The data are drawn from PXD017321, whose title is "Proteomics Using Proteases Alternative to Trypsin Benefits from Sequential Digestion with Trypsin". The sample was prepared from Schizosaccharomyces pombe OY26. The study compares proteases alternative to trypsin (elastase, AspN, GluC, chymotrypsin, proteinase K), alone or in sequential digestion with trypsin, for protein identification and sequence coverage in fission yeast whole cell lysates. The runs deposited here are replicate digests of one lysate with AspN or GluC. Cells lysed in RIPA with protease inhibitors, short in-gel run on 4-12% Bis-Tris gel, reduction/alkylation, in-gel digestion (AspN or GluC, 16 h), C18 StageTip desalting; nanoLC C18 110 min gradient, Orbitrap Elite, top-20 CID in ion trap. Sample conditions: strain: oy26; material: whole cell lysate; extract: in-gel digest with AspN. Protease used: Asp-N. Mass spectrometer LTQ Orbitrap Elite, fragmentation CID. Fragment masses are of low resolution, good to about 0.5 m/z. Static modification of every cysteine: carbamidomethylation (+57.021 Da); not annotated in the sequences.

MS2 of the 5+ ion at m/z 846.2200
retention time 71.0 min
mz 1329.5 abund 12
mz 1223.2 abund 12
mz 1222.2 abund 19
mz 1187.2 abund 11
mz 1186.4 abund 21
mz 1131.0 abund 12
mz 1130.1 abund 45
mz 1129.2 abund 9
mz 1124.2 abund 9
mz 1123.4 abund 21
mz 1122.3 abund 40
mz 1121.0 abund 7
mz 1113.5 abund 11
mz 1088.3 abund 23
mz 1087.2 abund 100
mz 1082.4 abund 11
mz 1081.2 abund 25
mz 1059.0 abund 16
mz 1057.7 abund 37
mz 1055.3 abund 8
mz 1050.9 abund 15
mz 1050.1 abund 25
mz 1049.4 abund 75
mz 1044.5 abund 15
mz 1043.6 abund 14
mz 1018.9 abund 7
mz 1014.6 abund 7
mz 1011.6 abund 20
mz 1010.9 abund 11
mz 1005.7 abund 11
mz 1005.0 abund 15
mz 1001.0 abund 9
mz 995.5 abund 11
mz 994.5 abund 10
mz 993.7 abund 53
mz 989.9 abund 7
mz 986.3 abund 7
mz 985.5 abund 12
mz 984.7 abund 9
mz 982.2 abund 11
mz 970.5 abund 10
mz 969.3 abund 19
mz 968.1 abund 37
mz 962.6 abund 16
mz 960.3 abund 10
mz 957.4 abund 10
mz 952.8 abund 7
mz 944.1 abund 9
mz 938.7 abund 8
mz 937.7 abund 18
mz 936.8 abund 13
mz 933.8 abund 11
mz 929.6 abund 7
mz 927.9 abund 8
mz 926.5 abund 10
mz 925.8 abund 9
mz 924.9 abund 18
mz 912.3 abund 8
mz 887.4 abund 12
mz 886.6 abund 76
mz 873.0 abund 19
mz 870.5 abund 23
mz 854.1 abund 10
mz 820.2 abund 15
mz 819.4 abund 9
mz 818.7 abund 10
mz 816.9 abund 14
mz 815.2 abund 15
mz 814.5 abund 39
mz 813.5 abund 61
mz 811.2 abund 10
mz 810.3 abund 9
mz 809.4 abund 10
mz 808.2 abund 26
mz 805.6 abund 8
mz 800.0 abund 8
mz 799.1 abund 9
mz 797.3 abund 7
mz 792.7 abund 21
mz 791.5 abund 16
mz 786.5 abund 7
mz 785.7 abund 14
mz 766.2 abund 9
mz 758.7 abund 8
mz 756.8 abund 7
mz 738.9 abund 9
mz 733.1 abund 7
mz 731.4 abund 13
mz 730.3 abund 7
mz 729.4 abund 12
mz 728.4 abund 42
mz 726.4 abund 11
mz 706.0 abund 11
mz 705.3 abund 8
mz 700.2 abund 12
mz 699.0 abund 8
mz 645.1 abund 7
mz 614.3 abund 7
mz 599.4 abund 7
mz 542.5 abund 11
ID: DRITQNIKIDEEDSQAKEKLEEFKKRCSYYRGSY
Est. probability: 99%
Other contenders: none found
Elemental formula: C182H288N52O62S | Calculated mass: 4226.0702 Da | Error: -1.6 ppm | Share of listed intensity explained: 31% | Residues whose order the peaks leave open: D1-Q5, N6-K8, E12-D13, S14-K17, L20-R26, C27-S28, Y30-Y34
Peak labels:
599.4: b10^2
614.3: b5
645.1: y5
728.4: b12^2 or b6
808.2: y6
886.6: y21^3
968.1: y23^3
993.7: y15^2
1049.4: y25^3
1055.3: y8
1057.7: b18^2
1087.2: y26^3
1122.3: y17^2